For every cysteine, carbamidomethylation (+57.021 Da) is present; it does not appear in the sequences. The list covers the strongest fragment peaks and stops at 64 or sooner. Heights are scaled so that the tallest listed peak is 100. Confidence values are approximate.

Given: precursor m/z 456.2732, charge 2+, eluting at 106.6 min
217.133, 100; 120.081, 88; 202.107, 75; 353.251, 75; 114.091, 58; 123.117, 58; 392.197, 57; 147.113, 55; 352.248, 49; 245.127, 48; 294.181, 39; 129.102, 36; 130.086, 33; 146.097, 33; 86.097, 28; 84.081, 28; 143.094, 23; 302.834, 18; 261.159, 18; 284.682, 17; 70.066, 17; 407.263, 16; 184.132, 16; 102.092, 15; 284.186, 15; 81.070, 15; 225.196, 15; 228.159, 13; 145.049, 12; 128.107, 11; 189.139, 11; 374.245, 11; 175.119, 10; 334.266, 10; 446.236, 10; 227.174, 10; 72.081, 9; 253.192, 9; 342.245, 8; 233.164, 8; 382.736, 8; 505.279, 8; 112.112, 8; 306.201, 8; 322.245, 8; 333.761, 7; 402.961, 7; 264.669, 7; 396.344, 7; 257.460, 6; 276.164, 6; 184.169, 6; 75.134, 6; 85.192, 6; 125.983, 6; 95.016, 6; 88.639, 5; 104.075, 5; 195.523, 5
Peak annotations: 147.11 (y1 +K), 294.18 (y2 +F), 407.26 (y3 +L), 245.13 (b2 +[+26.0157]-FA), 392.20 (b3 +F), 505.28 (b4 +L), 129.10 (y1-H2O), 130.09 (y1-NH3), 146.10 (a1), 217.13 (a2), 374.25 (internal-FLL), 84.08 (imm K-NH3), 86.10 (imm L/I), 120.08 (imm F)
Top candidate: [+26.0157]-FAFLLFK (probable)
Modified residues: an acetaldehyde adduct on the N-terminus
Monoisotopic mass: 910.5317 Da
Precursor mass error: +0.2 ppm
Share of listed intensity explained: 45%
Backbone bonds with an ion: 5 of 6
Source protein: Large ribosomal subunit protein mL38 (Mrpl38, Q8K2M0)
Species: Mus musculus
Neutral mass: 910.532 Da
Residues the ladder does not order: F1-A2

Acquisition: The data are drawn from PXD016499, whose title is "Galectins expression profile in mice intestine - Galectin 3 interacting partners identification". The sample under study is from Mus musculus. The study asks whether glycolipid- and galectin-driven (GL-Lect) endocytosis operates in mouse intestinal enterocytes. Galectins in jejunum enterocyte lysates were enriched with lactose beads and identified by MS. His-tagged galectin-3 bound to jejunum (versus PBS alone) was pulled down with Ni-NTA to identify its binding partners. Experimental condition: strain: C57BL/6; material: jejunum enterocytes. Peptides were generated by digestion with trypsin. Acquired with HCD fragmentation.